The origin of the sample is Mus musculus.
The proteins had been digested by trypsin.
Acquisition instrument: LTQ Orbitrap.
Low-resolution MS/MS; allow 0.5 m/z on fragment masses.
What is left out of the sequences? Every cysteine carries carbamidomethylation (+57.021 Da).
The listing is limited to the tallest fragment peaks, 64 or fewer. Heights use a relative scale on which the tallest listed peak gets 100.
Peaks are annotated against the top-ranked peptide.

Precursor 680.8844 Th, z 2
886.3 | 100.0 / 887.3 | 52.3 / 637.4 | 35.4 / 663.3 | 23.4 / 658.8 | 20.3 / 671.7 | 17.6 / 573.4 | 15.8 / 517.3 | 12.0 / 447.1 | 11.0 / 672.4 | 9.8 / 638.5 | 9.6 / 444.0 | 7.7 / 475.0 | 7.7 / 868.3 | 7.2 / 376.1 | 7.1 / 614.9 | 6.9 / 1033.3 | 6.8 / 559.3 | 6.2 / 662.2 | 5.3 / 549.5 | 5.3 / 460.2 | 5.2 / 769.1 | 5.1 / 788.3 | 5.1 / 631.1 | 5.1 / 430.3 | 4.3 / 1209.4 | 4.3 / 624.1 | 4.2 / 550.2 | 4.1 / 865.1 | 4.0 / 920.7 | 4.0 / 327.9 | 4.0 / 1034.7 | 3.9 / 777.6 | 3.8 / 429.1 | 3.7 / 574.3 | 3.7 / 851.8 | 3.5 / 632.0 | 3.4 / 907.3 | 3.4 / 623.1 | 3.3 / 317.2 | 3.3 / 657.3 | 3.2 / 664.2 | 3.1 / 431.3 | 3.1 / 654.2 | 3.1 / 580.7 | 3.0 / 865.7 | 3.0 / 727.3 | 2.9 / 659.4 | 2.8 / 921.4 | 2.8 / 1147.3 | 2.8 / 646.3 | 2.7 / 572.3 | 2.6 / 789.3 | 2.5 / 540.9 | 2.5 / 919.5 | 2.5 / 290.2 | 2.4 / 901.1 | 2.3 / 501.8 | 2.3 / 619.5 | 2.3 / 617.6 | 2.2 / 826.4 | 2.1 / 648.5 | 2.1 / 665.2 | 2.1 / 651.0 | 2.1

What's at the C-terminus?
K (lysine).

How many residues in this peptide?
12 residues in total.

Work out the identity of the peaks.
290.2 y2 +HK[+6.0201], 460.2 y4 +GL, 573.4 y5 +I, 886.3 y8 +PTD, 1033.3 y9 +F, 517.3 y9^2, 327.9 b3 +VDL, 475.0 b4 +F, 572.3 b5 +P, 788.3 b7 +TD, 868.3 y8-H2O, 447.1 a4, 671.7 p-H2O^2, 574.3 y5 13C, 887.3 y8 13C

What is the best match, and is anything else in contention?
VDLFPTDIGLHK[+6.0201]
Confidence: 0.99

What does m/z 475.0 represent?
m/z 475.0 is due to b4, that is, the first 4 residues (VDLF), charge 1+.